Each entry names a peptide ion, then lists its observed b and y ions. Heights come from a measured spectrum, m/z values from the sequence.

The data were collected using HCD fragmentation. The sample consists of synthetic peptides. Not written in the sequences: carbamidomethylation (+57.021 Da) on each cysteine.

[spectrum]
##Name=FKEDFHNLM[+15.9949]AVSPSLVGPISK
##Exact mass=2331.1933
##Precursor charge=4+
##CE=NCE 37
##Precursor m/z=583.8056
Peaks
147.113:13.3 y1+
222.644:5.0 y4++
234.145:50.4 y2+
251.155:5.1 y5++
276.171:11.0 b2+
300.689:4.3 y6++
347.229:3.9 y3+
402.687:3.4 b6++
405.213:2.1 b3+
444.282:32.7 y4+
449.274:6.1 y9++
459.709:8.6 b7++
479.227:4.1 b12+++
501.303:100.0 y5+
516.251:22.6 b8++
520.240:6.4 b4+
589.769:23.6 b9++
600.372:55.1 y6+
625.287:32.8 b10++
667.309:3.4 b5+
674.821:11.3 b11++
686.351:6.2 y19+++
713.456:17.1 y7+
718.337:11.8 b12++
766.864:2.6 b13++
800.488:14.4 y8+
804.367:5.4 b6+
897.540:6.2 y9+
918.410:4.0 b7+
984.572:3.5 y10+
1031.495:4.6 b8+
1249.567:2.9 b10+
1348.635:3.1 b11+

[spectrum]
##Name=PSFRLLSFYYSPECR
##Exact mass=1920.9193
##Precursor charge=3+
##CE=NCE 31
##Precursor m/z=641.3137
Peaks
175.119:24.4 y1+
185.092:32.2 b2+
244.634:1.3 b4++
281.126:40.8 y4++
301.176:2.7 b5++
324.642:10.7 y5++
335.150:29.3 y2+
357.719:7.2 b6++
401.235:13.0 b7++
464.192:9.7 y3+
474.769:9.5 b8++
488.262:5.1 b4+
556.300:6.2 b9++
561.240:100.0 y8++
561.245:100.0 y4+
601.346:6.1 b5+
637.832:1.2 b10++
648.277:87.6 y5+
681.348:2.1 b11++
714.430:11.0 b6+
801.462:23.2 b7+
811.340:74.4 y6+
869.424:5.8 y13++
912.941:13.4 y14++
948.530:52.4 b8+
974.404:17.1 y7+
1111.594:31.1 b9+
1121.472:2.8 y8+
1208.504:2.9 y9+
1274.657:3.9 b10+

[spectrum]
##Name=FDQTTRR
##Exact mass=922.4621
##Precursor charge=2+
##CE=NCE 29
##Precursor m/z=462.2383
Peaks
175.119:26.8 y1+
263.103:5.0 b2+
331.191:100.0 y5++
388.704:5.1 y6++
749.358:4.8 b6+

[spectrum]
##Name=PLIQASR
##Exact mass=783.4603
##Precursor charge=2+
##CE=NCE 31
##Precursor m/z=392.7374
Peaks
175.119:27.7 y1+
211.144:40.0 b2+
262.151:3.3 y2+
324.228:3.8 b3+
333.188:13.9 y3+
461.247:40.7 y4+
574.331:100.0 y5+
687.415:49.6 y6+

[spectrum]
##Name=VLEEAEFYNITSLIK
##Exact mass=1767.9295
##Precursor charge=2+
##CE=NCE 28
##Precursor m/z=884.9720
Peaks
147.113:29.1 y1+
213.160:80.4 b2+
260.197:11.7 y2+
342.202:32.5 b3+
460.313:29.9 y4+
471.245:24.0 b4+
542.282:37.4 b5+
561.361:19.5 y5+
671.325:20.3 b6+
788.488:45.7 y7+
951.551:100.0 y8+
1098.619:89.5 y9+
1227.662:93.0 y10+
1298.699:92.8 y11+
1427.742:46.6 y12+
1556.784:49.9 y13+

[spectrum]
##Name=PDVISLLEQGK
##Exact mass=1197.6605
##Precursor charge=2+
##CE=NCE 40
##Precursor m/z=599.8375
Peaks
147.113:30.3 y1+
204.134:11.8 y2+
213.087:100.0 b2+
312.155:49.1 b3+
332.193:15.6 y3+
425.239:4.9 b4+
461.235:16.9 y4+
574.320:11.9 y5+
687.404:4.3 y6+
774.436:14.6 y7+
887.520:6.5 y8+
986.588:3.1 y9+
1101.615:4.3 y10+

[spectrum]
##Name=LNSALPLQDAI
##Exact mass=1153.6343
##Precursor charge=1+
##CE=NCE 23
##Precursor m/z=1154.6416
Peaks
656.361:100.0 y6+
709.424:5.2 b7+
769.445:8.1 y7+
837.483:4.6 b8+
927.515:4.8 y9+
952.510:5.4 b9+
1023.547:9.1 b10+

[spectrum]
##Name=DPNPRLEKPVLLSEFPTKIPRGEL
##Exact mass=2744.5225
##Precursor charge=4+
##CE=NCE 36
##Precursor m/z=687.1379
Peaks
132.102:5.8 y1+
213.087:15.2 b2+
286.164:1.3 y5++
290.646:0.7 b5++
327.130:7.4 b3+
342.706:1.3 y6++
347.188:1.0 b6++
406.753:7.3 y7++
411.709:1.0 b7++
457.277:5.1 y8++
474.267:5.3 y4+
475.756:5.3 b8++
496.280:5.0 y13+++
505.803:57.5 y9++
524.283:7.1 b9++
530.295:1.0 b14+++
571.320:100.0 y5+
573.817:6.6 b10++
579.338:39.9 y10++
599.349:19.1 y16+++
630.359:9.7 b11++
642.047:1.2 y17+++
643.859:4.0 y11++
645.351:1.2 b17+++
684.404:43.7 y6+
686.901:8.6 b12++
687.375:69.2 y12++
688.049:1.3 b18+++
693.368:1.8 b6+
730.417:3.1 b13++
743.917:34.4 y13++
794.938:9.4 b14++
800.459:43.6 y14++
807.141:10.5 y21+++
812.499:24.8 y7+
822.410:11.3 b7+
845.155:3.5 y22+++
849.993:13.0 y15++
868.473:4.0 b15++
898.519:19.7 y16++
913.547:18.7 y8+
950.505:15.1 b8+
967.523:1.1 b17++
1010.599:48.5 y9+
1146.627:1.2 b10+
1157.668:6.4 y10+
1286.710:1.0 y11+

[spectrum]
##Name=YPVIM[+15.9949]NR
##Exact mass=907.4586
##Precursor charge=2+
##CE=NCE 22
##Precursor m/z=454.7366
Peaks
175.119:0.6 y1+
261.123:11.9 b2+
289.162:1.1 y2+
324.679:4.8 y5++
360.192:5.4 b3+
373.205:100.0 y6++
436.197:6.0 y3+
473.276:1.6 b4+
549.281:17.2 y4+
620.311:0.2 b5+
648.350:28.0 y5+
745.403:11.8 y6+